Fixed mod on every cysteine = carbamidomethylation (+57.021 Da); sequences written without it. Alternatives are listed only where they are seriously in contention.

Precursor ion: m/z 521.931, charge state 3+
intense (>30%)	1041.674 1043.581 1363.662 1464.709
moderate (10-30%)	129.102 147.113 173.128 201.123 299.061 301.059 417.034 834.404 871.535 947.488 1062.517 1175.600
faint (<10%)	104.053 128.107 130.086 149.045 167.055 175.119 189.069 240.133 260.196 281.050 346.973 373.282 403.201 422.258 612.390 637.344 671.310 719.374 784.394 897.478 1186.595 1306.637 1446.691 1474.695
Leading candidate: VTGMIDLDTSKNNR
Conf.: 99%
PTMs: none; Monoisotopic mass: 1562.7723 Da; Neutral mass: 1562.771 Da; Order taken from the database: T9-K11
Fragment matches:
ion	m/z
y12	1363.662
y13	1464.709
y10	1175.600
y9	1062.517
a2	173.128
b2	201.123
y8	947.488
y7	834.404
y11	1306.637
y6	719.374
y13-H2O	1446.691
y1	175.119
immonium M	104.053
y3	403.201
b3-H2O	240.133

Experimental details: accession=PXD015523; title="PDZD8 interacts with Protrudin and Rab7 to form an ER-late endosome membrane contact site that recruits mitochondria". Organism: Homo sapiens. The study identifies interaction partners of the ER protein PDZD8 and of Protrudin (ZFYVE27) to characterise an ER–late endosome membrane contact site. Endogenous proteins were immunoprecipitated from crosslinked HCT116 cells with anti-PDZD8 or anti-Protrudin antibodies, or without antibody as control, in three biological replicates each, and analysed by label-free mass spectrometry. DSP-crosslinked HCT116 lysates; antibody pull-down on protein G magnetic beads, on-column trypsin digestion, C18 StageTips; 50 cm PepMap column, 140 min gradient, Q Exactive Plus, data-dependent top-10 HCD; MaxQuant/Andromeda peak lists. Sample conditions: strain: HCT116; material: cells; treatment: DSP crosslinking; extract: immunoprecipitation, on-bead tryptic digest. Digestion of the proteins employed trypsin. What were the spectra measured on? Q Exactive Plus. Note that fragments of known charge are reported as if singly charged.